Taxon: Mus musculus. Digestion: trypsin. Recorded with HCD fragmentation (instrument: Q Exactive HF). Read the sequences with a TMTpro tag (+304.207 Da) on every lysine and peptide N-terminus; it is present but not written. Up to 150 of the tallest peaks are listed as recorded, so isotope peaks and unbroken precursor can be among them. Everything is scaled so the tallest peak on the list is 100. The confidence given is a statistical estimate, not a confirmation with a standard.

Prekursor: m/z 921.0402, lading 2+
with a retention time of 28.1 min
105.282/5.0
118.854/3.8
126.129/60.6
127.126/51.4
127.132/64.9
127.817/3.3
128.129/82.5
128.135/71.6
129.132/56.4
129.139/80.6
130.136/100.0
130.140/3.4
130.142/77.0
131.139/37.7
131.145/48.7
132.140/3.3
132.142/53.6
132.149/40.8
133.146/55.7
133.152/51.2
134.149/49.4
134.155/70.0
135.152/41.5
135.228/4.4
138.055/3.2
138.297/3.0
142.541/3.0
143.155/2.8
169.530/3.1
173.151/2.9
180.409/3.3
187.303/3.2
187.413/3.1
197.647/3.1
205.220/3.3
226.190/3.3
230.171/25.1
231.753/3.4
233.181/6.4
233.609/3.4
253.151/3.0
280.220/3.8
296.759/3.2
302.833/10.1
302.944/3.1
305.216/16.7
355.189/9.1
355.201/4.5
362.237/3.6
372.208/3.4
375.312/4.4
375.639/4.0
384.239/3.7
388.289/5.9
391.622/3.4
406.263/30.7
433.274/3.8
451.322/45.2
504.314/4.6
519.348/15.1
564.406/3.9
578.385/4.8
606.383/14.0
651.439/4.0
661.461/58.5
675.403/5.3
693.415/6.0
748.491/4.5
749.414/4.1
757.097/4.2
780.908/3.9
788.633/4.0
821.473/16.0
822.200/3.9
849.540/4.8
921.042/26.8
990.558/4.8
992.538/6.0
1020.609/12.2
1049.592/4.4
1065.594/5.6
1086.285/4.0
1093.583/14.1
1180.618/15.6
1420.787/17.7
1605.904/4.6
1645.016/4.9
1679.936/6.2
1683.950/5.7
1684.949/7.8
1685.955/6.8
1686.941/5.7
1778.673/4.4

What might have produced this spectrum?
TLSSQGNTSPLK
Estimated probability: 0.99
Not ruled out: none

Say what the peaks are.
130.136 (tag reporter) | 128.129 (tag reporter) | 129.139 (tag reporter) | 130.142 (tag reporter) | 128.135 (tag reporter) | 134.155 (tag reporter) | 127.132 (tag reporter) | 126.129 (tag reporter) | 661.461 (y3) | 129.132 (tag reporter) | 133.146 (tag reporter) | 132.142 (tag reporter) | 127.126 (tag reporter) | 133.152 (tag reporter) | 134.149 (tag reporter) | 131.145 (tag reporter) | 451.322 (y1) | 135.152 (tag reporter) | 132.149 (tag reporter) | 131.139 (tag reporter) | 406.263 (b1) | 921.042 (p²⁺) | 305.216 (cleaved tag) | 821.473 (b5) | 1180.618 (b9) | 519.348 (b2) | 1093.583 (b8) | 606.383 (b3) | 1020.609 (y7) | 992.538 (b7) | 693.415 (b4) | 1065.594 (a8) | 675.403 (b4-H2O) | 849.540 (y5) | 578.385 (a3) | 748.491 (y4) | 564.406 (y2) | 130.140 (tag reporter) | 132.140 (tag reporter)